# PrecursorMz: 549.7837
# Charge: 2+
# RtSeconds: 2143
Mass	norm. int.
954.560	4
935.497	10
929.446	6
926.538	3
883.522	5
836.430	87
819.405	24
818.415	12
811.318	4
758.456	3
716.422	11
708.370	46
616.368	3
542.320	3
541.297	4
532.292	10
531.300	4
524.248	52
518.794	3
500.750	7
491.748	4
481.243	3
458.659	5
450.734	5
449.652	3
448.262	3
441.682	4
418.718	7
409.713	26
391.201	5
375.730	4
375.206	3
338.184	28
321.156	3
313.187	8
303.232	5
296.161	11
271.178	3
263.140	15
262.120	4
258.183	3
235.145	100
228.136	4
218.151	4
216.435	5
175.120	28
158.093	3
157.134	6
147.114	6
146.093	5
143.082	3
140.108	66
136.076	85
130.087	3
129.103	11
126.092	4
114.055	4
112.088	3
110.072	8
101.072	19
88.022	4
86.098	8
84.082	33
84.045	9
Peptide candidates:
#1 YVQK[Propionyl]GEYR, probability 0.90
PTMs: propionylation on K4
Calculated mass: 1097.5506 Da
Explained intensity: 66%
Bonds covered: 6 of 7
Protein match: CD44 antigen (CD44, P16070)
Protein's organism: Homo sapiens
Residues whose order the peaks leave open: G5-E6
Peak labels: immonium E-H2O 84.045; immonium Q 101.072; immonium R-NH3 112.088; immonium Y 136.076; y1-NH3 158.093; y1 175.120; VQ internal 228.136; a2 235.145; b2 263.140; QK[Propionyl] internal 313.187; y2-NH3 321.156; y2 338.184; b3 391.201; y6-H2O²⁺ 409.713; y6²⁺ 418.718; y4 524.248; y5 708.370; y6-H2O 818.415; y6-NH3 819.405; y6 836.430; y7 935.497

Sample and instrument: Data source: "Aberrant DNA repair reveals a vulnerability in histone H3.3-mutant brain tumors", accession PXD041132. Origin (species): Homo sapiens. Sample conditions: strain: U2OS; material: cells (histone gel bands from total extract). Cleavage enzyme: trypsin. Precursors were fragmented using HCD; instrument: Q Exactive HF.